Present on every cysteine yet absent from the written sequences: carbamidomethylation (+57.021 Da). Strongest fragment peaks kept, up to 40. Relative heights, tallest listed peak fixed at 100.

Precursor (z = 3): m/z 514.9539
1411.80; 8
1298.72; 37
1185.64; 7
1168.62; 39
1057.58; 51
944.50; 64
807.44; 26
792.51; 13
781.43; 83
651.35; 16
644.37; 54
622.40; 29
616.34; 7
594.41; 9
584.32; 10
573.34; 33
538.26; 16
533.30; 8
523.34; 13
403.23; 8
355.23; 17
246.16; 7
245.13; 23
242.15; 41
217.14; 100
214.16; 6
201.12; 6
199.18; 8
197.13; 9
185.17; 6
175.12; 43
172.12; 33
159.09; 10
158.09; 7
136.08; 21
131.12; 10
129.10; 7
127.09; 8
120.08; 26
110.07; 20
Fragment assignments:
- 110.07: imm H
- 136.08: imm Y
- 158.09: y1-NH3
- 175.12: y1
- 214.16: internal-LQ-CO
- 217.14: a2
- 242.15: internal-LQ
- 245.13: b2
- 355.23: internal-LLQ
- 403.23: y3
- 573.34: y5
- 584.32: y10-H2O++
- 644.37: y6
- 781.43: y7
- 944.50: y8
- 1057.58: y9
- 1168.62: y10-NH3
- 1185.64: y10
- 1298.72: y11
- 1411.80: y12
Ranking:
1. MLLQLYHAGILDR (confident)
Mods: none; Calculated monoisotopic mass: 1541.8388 Da; Precursor error: +0.7 ppm; Backbone bonds with an ion: 10 of 12; Order taken from the database: G9-I10, L11-D12

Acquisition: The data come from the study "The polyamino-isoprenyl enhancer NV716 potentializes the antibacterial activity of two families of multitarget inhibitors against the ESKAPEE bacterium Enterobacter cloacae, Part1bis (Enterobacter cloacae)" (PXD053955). Origin (species): Enterobacter cloacae. Sample conditions: strain: ATCC 23355; material: cell lysate; extract: streptavidin enrichment of click-labelled proteins. Protease for the digest: trypsin. Instrument of acquisition: Q Exactive Plus. Fragments with a clear isotope pattern were recalculated as singly charged ions.